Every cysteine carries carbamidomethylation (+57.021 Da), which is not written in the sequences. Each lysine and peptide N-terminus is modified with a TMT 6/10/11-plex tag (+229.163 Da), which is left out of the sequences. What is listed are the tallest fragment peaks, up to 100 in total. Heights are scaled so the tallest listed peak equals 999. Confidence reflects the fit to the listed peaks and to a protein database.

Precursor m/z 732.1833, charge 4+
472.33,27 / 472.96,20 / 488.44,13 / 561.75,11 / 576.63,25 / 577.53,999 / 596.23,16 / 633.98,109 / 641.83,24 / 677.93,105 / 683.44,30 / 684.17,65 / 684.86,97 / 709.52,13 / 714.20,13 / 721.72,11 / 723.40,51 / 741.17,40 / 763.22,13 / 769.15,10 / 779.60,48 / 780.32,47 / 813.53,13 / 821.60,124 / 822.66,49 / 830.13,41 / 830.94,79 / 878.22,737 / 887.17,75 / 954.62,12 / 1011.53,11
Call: VSVTFDPFCYLTLPLPLKK
Match confidence: highly likely, 90%
Modified residues: only the fixed ones
Formula: C132[13C]12H228N25[15N]3O33S
Error: -0.6 ppm
Share of listed intensity explained: 78%
Bonds covered: 6 of 18
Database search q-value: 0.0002
Protein match: Ubiquitin carboxyl-terminal hydrolase 4 (Usp4, P35123)
Position in protein: 467-485
Observed mass: 2924.704 Da
Peak identities:
- y6^2, 577.53
- b13-H2O^2 or b6, 878.22
- b12-H2O^2, 821.60
- y7^2, 633.98
- y8^2, 684.86
- b13^2, 887.17
- b10^2, 723.40
- y9^2, 741.17
- y4^2, 472.33
- b9^2, 641.83

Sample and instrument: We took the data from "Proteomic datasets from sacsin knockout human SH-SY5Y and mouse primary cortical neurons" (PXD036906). The origin of the sample is Mus musculus. Cleaved with trypsin. Precursor fragmentation: CID. The fragment scans are low resolution (about ±0.5 m/z).